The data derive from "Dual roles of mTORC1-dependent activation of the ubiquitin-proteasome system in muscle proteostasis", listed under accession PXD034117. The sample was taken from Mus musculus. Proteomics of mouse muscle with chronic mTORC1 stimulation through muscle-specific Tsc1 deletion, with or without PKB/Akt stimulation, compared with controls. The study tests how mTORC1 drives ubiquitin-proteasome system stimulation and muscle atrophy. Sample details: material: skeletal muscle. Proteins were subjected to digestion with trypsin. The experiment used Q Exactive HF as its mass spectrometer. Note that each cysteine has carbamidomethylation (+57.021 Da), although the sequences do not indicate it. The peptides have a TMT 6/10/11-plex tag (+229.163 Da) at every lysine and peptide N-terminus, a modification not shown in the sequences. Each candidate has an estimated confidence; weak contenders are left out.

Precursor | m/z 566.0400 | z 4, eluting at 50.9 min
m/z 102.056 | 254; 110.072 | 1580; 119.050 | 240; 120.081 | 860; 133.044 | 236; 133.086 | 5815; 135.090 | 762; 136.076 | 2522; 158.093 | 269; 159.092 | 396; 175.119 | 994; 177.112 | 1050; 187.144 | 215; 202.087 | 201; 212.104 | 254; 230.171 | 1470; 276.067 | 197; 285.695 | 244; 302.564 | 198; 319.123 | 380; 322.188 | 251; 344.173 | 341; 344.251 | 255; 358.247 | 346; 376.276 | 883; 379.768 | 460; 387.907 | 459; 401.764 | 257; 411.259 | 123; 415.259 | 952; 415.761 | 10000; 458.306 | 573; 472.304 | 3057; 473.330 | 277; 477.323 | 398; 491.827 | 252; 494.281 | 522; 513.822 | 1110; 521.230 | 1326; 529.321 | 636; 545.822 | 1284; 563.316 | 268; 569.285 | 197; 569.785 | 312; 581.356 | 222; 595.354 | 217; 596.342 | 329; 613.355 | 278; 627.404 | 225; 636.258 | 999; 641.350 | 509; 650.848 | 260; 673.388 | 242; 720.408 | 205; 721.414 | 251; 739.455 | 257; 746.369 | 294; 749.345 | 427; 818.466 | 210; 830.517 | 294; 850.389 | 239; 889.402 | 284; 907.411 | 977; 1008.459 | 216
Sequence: KGADIM[Oxidation]YTGTLDCWR
Probability: 90%
Modified residues: oxidation on M6
Monoisotopic mass: 2260.1386 Da
Share of listed intensity explained: 52%
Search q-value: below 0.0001
Source protein: ADP/ATP translocase 1 (Slc25a4, P48962)
Protein's organism: Mus musculus
Measured neutral mass: 2260.131 Da
Residues the ladder does not order: K1-A3, C13-W14
Identified fragments:
133.044 imm(C(cam))
136.076 imm(Y)
158.093 y1-NH3
159.092 imm(W)
175.119 y1
230.171 cleaved tag
276.067 int. DC
344.173 y2-NH3
358.247 b3^2
415.761 b4^2
472.304 b5^2
521.230 y3
545.822 b6^2
636.258 y4
749.345 y5
830.517 b4
850.389 y6
889.402 y7-H2O
907.411 y7
1008.459 y8